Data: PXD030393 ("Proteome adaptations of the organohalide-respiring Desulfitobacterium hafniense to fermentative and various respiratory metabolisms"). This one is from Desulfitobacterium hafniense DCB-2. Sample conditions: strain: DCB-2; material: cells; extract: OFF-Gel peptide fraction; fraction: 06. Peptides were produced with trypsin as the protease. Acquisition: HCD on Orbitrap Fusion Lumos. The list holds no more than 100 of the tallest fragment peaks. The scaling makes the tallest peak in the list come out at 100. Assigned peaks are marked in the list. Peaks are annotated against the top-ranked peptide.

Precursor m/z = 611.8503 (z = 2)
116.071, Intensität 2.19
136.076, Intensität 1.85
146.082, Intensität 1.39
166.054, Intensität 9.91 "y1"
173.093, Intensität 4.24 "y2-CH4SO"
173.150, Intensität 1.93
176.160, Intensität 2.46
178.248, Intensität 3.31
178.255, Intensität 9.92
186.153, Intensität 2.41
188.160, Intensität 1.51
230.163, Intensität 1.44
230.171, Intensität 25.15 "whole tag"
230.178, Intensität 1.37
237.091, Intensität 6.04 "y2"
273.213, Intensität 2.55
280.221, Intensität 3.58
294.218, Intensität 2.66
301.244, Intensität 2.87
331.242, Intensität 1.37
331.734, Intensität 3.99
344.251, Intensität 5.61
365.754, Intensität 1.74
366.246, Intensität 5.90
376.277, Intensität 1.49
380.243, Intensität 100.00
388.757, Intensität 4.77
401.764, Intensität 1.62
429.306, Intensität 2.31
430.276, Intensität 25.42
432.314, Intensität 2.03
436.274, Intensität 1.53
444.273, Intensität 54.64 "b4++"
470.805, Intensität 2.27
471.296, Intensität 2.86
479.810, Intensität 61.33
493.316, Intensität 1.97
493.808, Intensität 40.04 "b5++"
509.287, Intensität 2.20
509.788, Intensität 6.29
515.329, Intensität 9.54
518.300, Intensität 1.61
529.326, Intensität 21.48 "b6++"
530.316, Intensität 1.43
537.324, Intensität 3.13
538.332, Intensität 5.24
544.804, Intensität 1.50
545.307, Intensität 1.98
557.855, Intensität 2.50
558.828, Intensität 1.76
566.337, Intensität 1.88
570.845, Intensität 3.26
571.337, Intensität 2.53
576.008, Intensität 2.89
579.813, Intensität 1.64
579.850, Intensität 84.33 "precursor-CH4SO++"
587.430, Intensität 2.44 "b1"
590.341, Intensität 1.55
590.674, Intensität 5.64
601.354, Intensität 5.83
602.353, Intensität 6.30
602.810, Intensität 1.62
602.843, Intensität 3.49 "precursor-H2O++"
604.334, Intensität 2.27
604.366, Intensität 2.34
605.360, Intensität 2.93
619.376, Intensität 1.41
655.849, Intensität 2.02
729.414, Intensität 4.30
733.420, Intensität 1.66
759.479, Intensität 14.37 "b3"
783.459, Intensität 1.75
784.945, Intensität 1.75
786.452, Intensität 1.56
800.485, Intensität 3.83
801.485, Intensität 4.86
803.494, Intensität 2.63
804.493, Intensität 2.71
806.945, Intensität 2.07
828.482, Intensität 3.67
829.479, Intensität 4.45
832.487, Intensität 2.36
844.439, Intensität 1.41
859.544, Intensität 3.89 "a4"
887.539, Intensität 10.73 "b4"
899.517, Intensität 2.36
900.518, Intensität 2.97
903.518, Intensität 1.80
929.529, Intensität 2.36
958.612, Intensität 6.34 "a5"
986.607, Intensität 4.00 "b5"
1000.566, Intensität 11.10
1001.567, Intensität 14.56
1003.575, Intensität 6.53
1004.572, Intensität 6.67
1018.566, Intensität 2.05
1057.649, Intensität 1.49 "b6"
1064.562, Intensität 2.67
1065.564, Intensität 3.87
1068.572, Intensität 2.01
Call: [TMT6plex]-K[TMT6plex]GDQVAM[Oxidation], very likely, 90%
Chemical formula: C46[13C]8H93N11[15N]2O16S | Explained intensity: 40% | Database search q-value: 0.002 | Protein match: ATP-dependent protease subunit HslV (hslV, B8FRG9) | Protein's organism: Desulfitobacterium hafniense | Cleavage: one end was not made by the enzyme